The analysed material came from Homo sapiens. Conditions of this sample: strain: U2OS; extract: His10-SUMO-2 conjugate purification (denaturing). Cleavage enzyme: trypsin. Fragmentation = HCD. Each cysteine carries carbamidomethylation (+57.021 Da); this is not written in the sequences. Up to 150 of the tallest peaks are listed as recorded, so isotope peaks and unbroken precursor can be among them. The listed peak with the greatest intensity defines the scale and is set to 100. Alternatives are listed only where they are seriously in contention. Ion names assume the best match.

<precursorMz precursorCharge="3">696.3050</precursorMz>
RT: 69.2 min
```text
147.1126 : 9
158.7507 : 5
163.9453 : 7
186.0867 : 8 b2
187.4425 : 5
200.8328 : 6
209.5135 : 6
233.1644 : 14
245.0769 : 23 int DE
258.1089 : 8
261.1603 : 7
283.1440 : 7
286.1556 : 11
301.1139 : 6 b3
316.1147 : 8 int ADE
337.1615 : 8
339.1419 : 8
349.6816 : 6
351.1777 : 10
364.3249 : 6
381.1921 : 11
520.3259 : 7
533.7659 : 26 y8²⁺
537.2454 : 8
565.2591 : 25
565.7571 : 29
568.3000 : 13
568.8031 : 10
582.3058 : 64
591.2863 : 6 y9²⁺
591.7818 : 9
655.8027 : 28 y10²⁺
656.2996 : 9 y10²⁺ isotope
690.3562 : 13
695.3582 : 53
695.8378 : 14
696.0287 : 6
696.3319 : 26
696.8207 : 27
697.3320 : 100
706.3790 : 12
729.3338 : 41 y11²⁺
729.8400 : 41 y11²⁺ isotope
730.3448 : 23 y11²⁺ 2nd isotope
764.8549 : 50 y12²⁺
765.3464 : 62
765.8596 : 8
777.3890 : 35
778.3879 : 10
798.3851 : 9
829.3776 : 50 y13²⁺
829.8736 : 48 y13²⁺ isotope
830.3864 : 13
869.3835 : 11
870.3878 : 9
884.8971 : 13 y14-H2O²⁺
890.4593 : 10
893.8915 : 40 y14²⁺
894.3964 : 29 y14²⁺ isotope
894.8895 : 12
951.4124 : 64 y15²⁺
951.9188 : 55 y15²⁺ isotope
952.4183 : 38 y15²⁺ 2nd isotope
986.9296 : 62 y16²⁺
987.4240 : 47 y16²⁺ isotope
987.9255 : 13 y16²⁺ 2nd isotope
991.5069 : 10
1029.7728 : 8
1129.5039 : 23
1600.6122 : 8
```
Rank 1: [Carbamyl]-AADEEAFEDNSEEYIRR, 99%
Modified residues: carbamylation on the N-terminus | Elemental formula: C86H127N25O36 | Monoisotopic mass: 2085.8876 Da | Backbone bonds with an ion: 9 of 16 | Protein's organism: Homo sapiens | Observed mass: 2085.893 Da